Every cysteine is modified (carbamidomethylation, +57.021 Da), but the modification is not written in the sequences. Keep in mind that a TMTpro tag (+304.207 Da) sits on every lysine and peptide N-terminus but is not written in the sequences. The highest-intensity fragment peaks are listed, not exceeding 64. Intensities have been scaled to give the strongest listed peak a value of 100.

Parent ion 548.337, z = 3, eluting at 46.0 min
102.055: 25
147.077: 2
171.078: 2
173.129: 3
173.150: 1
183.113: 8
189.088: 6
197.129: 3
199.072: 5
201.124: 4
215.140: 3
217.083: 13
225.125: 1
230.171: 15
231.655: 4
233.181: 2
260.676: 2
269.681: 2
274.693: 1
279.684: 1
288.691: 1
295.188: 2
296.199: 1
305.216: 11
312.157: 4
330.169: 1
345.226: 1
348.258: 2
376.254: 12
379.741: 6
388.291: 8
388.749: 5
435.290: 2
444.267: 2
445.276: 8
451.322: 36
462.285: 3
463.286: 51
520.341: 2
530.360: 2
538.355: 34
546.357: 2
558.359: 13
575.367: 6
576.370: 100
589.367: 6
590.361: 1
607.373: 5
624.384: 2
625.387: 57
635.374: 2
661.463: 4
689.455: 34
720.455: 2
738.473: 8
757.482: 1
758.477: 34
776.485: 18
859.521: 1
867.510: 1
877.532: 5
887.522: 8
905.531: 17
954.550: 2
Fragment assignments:
mz,ion
576.370,b3
625.387,y3
463.286,b2
451.322,y1
538.355,y2
758.477,b5-H2O
689.455,b4
102.055,imm E
776.485,b5
905.531,b6
558.359,b3-H2O
217.083,int SE
376.254,b1
305.216,intact tag
445.276,b2-H2O
738.473,y4
183.113,int SI-H2O
887.522,b6-H2O
189.088,int SE-CO
877.532,a6
607.373,y3-H2O
199.072,int SE-H2O
201.124,int SI
661.463,a4
312.157,int ISE-H2O
173.129,int SI-CO
520.341,y2-H2O
954.550,y6
435.290,a2
260.676,y2-H2O++
348.258,a1
720.455,y4-H2O
269.681,y2++
330.169,int ISE
867.510,y5
Hits:
1. ASIISELSSK	99%
Modified residues: only the fixed ones; Elemental formula: C60[13C]14H129N13[15N]4O23; Theoretical neutral mass: 1641.9798 Da; Intensity explained: 86%; Cleavages seen: 9 of 9; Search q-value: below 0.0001; Taxon: Mus musculus; Observed mass: 1641.989 Da; Order taken from the database: none

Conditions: The material is from Mus musculus. Digested with trypsin. Instrument | Orbitrap Fusion Lumos.